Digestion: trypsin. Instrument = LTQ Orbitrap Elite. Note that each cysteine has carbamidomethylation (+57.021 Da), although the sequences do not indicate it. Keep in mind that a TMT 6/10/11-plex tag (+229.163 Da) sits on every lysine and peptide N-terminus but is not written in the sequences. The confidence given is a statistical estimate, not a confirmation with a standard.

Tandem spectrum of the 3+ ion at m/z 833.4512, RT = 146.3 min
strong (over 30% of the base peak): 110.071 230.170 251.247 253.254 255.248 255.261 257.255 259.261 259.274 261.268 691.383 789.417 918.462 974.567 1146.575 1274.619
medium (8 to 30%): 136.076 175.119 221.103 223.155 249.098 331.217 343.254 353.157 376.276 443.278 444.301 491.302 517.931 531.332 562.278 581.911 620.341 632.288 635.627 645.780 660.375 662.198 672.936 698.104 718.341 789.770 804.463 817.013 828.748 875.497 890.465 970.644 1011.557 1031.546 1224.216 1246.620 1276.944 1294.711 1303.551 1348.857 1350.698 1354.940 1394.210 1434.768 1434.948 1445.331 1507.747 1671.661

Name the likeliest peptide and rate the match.
TLSEEEIDQHLVAIAEKD
Certainty: 0.99

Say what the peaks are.
491.302  y2
620.341  y3
691.383  y4
804.463  y5
875.497  y6
974.567  y7
331.217  b1
444.301  b2
531.332  b3
660.375  b4
789.417  b5
918.462  b6
1031.546  b7
1146.575  b8
1274.619  b9
1507.747  b11-NH3
890.465  a6
110.071  imm. H
230.170  whole tag

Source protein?
20S proteasome subunit alpha 1 (MGAL_10B071833, A0A8B6F3A2), residues 203 to 220.

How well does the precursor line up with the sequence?
The m/z should be 833.4512 in theory, so the error is 0.0 ppm.

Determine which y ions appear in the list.
y2, y3, y4, y5, y6 and y7.

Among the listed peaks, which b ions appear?
b1, b2, b3, b4, b5, b6, b7, b8 and b9.